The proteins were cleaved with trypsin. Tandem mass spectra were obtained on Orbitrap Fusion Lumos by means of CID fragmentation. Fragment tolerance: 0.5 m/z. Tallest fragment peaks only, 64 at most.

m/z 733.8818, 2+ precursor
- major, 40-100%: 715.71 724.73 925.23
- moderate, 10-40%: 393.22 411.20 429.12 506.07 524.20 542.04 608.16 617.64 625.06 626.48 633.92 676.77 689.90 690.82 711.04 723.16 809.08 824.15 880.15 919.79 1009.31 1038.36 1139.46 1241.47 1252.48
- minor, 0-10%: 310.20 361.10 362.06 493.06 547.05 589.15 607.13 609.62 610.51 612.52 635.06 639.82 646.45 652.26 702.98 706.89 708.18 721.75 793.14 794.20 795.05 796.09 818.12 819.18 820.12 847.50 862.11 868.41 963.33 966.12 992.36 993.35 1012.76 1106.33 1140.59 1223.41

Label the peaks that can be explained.
y5+ = 493.06, y6+ = 608.16, y7+ = 723.16, y8+ = 824.15, y9+ = 925.23, y10+ = 1038.36, y11+ = 1139.46, y12+ = 1252.48, b4+ = 429.12, b3-H2O+ = 310.20, b4-H2O+ = 411.20, b5-H2O+ = 524.20, parent-H2O++ = 724.73, y11+ iso1 = 1140.59

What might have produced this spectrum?
* LTLTLTTDDTSASK (prob. 99%)

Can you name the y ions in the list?
y5, y6, y7, y8, y9, y10, y11 and y12.

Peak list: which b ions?
b4.

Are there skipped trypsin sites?
No, none.

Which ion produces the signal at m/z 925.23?
You are looking at y9+ at m/z 925.23, which corresponds to the last 9 residues (TTDDTSASK), charge 1+.